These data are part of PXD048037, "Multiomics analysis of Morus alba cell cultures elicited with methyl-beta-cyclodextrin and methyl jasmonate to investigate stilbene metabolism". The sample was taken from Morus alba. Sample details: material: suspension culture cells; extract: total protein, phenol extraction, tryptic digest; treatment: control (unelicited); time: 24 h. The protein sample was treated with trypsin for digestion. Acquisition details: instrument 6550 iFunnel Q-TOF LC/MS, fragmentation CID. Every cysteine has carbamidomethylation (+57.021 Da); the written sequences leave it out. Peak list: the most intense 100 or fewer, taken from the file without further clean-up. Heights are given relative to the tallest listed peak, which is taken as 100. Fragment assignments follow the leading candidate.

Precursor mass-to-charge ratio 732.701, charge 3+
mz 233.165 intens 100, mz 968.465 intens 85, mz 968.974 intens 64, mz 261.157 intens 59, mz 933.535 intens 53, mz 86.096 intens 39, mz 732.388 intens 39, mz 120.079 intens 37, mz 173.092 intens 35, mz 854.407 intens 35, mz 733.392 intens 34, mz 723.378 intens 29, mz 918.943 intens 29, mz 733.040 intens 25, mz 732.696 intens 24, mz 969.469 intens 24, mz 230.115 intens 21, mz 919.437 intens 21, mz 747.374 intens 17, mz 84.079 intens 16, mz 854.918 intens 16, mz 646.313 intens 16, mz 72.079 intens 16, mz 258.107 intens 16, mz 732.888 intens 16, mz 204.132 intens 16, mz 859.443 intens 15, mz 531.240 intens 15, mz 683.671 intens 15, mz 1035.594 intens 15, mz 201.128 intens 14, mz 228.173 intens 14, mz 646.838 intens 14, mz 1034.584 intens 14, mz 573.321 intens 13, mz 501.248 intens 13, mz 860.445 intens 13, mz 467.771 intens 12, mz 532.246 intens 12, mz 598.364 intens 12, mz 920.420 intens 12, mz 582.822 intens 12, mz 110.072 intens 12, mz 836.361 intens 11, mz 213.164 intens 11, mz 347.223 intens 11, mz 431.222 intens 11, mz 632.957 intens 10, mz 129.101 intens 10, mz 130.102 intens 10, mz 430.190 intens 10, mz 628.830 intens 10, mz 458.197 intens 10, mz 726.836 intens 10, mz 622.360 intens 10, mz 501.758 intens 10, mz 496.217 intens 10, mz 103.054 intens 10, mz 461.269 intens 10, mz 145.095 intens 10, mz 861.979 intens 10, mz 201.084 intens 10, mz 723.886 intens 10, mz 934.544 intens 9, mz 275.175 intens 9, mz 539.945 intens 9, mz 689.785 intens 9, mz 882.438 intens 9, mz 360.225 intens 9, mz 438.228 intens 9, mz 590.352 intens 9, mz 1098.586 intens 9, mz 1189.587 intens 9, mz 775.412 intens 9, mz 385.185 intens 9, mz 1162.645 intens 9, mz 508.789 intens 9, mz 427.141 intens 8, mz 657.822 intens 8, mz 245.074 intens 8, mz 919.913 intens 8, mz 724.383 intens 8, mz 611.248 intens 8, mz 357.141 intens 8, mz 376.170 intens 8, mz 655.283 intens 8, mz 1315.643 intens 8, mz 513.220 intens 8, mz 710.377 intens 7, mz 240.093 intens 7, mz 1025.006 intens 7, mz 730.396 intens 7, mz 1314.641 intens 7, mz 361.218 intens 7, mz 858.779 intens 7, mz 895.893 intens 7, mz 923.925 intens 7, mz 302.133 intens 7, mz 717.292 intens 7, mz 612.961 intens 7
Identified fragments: immonium V (72.079), immonium K-NH3 (84.079), immonium L/I (86.096), immonium H (110.072), immonium F (120.079), y1-H2O+ (129.101), a2+ (233.165), b2+ (261.157), y3+ (347.223), b3+ (360.225), y12++ (657.822), y19+++ (683.671), precursor+++ (732.696), y7+ (775.412), y16++ (854.407), b8+ (882.438), y17++ (918.943), y17++ isotope (919.437), y18++ (968.465), y18++ isotope (968.974), y18++ 2nd isotope (969.469), y19++ (1025.006), y12+ (1314.641), y12+ isotope (1315.643)
Peptide: FIVEAANHPTDPEADEILSK (confidence 90%)
Modifications: none
Matched intensity: 41%
Bonds covered: 7 of 19
Order not fixed by the main ion series: A5-H8, P9-E13, A14-I17, L18-K20
Further peaks fit a co-eluting peptide: TAEQTPLTALYAGK (2+), giving b2+ (173.092), y2+ (204.132), b3+ (302.133), b4+ (430.190), b5+ (531.240), y9+ (933.535), y10+ (1034.584), y11+ (1162.645)